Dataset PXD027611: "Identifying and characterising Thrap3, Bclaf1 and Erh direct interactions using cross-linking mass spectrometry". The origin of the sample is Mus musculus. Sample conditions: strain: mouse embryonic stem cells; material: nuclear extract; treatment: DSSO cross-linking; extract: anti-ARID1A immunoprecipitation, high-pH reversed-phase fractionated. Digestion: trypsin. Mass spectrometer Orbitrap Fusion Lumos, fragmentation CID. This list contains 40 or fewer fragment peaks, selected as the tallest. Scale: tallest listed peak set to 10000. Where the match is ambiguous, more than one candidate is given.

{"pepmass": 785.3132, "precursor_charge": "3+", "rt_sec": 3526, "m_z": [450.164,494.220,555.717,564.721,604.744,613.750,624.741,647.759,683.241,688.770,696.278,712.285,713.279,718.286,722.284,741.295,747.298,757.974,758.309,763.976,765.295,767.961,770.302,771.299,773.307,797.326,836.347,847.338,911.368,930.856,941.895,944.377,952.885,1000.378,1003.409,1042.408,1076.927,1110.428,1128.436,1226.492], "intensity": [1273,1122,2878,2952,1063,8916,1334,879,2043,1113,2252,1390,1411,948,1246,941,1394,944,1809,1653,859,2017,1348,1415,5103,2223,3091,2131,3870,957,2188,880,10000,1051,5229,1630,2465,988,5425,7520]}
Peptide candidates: no confident match